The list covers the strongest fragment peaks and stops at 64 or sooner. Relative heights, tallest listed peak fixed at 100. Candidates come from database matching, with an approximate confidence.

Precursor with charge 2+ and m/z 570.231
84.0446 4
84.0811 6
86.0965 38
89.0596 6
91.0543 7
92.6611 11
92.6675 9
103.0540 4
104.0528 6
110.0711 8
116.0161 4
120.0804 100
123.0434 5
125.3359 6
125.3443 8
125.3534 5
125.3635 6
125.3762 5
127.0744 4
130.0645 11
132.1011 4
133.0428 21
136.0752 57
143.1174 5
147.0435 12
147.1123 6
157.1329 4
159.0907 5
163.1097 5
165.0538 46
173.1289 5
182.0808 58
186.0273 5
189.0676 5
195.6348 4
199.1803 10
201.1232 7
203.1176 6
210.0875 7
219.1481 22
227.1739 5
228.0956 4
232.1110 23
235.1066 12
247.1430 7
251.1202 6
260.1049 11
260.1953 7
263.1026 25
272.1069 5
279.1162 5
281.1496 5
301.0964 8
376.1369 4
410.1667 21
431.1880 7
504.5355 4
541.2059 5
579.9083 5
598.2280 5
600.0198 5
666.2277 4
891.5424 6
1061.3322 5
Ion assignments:
182.0808: y1
281.1496: y2
263.1026: b2
410.1667: b3
541.2059: b4
598.2280: b5
235.1066: a2
104.0528: Imm-M
120.0804: Imm-F
133.0428: Imm-C(cam)
136.0752: Imm-Y
Peptide call: FDFMGTC[Carbamidomethyl]VY
Probability: 99%
Modified residues: carbamidomethylation on C7 | Molecular formula: C52H70N10O15S2 | Theoretical neutral mass: 1138.4464 Da | Share of listed intensity explained: 42% | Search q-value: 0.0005 | Protein's organism: Homo sapiens | Precursor neutral mass: 1138.447 Da | Cleavage: one end was not made by the enzyme

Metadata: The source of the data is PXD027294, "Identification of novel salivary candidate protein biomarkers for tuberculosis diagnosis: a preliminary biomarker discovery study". Material from Homo sapiens was analysed. Sample conditions: material: saliva. Protease used: trypsin. The peptide ions were fragmented by HCD; the mass spectrometer was Q Exactive.